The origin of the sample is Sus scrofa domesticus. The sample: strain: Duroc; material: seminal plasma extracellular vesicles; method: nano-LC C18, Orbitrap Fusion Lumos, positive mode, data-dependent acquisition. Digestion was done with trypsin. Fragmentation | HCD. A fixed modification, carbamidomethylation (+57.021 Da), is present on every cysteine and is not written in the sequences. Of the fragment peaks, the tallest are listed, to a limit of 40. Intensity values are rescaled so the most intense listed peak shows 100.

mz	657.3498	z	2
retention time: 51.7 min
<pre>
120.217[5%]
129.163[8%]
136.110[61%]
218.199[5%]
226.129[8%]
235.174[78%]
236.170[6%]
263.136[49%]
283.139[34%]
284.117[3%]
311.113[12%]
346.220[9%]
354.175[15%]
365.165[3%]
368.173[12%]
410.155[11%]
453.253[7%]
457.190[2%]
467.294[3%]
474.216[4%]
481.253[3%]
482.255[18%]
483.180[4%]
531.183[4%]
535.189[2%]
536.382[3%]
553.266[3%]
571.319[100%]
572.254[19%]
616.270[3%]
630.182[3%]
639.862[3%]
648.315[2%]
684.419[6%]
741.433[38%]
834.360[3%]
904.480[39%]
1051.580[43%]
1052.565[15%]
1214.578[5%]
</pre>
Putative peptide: VYFYGIPQGAKA
Probability: 99%
PTMs: none | Formula: C64H92N14O16 | Error: +2.6 ppm | Intensity explained: 52% | Bond coverage: 7 of 11 | Precursor neutral mass: 1312.685 Da | Residues whose order the peaks leave open: P7-Q8, G9-A12
Fragment ions:
- 263.136: b2
- 283.139: PQG internal
- 346.220: y4
- 354.175: PQGA internal
- 481.253: FYGI internal
- 571.319: y6
- 684.419: y7
- 741.433: y8
- 904.480: y9
- 1051.580: y10
- 1214.578: y11